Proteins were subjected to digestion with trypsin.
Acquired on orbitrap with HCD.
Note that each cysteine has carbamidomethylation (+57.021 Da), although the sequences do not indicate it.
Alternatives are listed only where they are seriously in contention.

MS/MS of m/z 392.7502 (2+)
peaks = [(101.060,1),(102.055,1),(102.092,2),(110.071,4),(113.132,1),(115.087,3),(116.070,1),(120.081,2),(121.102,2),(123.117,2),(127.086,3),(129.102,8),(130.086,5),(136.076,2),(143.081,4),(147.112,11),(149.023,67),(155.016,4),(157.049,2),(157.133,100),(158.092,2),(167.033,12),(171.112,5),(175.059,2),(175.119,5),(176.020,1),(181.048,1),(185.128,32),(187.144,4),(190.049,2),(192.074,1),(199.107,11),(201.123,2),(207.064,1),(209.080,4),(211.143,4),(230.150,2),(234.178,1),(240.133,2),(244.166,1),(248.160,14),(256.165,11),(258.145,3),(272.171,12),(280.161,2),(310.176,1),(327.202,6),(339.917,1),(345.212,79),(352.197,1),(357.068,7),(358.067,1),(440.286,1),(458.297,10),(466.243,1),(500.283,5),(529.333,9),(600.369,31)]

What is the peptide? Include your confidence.
ALAALPTK (confidence 0.99)

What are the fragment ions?
147.112 is y1; 248.160 is y2; 345.212 is y3; 458.297 is y4; 529.333 is y5; 600.369 is y6; 185.128 is b2; 256.165 is b3; 327.202 is b4; 440.286 is b5; 129.102 is y1-H2O; 130.086 is y1-NH3; 230.150 is y2-H2O; 157.133 is a2; 115.087 is internal AA-CO; 143.081 is internal AA; 171.112 is internal PT-CO; 199.107 is internal PT; 211.143 is internal LP

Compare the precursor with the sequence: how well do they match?
The expected m/z is 392.7500, making the error +0.5 ppm.

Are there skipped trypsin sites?
There are none.

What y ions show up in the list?
y1, y2, y3, y4, y5 and y6.

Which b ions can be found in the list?
b2, b3, b4 and b5.